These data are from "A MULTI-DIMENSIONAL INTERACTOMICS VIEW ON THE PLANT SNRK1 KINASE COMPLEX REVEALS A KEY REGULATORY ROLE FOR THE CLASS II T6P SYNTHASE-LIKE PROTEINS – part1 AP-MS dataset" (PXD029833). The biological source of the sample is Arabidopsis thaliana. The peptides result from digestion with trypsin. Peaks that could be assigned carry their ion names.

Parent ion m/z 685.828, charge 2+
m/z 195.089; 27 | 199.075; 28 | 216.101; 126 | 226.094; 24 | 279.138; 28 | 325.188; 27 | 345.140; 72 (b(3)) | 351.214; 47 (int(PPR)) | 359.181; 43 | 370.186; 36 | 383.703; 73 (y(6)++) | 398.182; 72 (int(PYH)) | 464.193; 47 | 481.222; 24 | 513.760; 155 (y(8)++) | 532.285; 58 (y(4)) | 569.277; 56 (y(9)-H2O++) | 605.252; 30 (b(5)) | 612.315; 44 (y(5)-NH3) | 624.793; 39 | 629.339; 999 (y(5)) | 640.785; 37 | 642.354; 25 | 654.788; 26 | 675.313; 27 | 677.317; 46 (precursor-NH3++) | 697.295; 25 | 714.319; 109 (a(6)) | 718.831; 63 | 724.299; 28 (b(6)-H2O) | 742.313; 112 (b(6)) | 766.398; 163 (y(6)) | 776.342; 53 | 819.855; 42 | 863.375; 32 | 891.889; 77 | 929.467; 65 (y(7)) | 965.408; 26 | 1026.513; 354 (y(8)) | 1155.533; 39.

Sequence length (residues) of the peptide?
11 residues in total.

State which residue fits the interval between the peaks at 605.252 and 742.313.
Subtraction gives 137.061, which matches the residue mass of histidine (H) (137.059).

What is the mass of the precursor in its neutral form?
In daltons, 1369.641, from (m/z − 1.00728) × 2.

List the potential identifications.
TNEPYHPPRPY [99%]

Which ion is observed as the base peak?
It is y(5) at m/z 629.339: the last 5 residues (PPRPY), charge 1+.